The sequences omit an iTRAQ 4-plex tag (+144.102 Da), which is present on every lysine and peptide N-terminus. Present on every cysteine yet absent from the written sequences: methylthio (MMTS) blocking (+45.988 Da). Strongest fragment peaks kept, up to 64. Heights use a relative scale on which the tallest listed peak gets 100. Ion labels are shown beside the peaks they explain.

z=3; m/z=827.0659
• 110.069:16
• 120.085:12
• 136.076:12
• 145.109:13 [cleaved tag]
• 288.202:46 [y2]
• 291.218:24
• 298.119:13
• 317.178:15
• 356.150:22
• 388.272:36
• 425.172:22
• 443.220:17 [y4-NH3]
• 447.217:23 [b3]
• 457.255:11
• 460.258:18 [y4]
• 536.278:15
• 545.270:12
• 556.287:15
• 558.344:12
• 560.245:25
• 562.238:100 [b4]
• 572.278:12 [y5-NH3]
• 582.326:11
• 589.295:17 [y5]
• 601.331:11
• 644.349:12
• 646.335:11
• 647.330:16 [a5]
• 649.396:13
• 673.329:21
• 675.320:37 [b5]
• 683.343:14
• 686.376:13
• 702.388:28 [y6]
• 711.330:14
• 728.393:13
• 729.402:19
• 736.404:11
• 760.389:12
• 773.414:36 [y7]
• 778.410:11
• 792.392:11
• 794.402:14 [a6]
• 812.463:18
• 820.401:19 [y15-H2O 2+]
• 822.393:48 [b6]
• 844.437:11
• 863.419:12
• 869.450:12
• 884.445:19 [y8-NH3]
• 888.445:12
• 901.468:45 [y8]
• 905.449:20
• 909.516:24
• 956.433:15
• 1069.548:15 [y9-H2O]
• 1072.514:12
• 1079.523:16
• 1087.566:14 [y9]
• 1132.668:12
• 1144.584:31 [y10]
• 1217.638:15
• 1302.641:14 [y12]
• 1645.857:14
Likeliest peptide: GMNDIFPEESAGWQALEGDLR (confidence 99%)
Error: +6.1 ppm; Explained intensity: 47%; Bonds covered: 13 of 20; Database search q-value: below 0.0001; Protein's organism: Acidithiobacillus ferrooxidans; Stretches of unproven order: G1-N3, P7-E9, S10-A11, G18-D19, L20-R21

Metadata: Sample organism: Acidithiobacillus ferrooxidans ATCC 53993. Digestion was done with trypsin. The peptides were measured on TripleTOF 5600.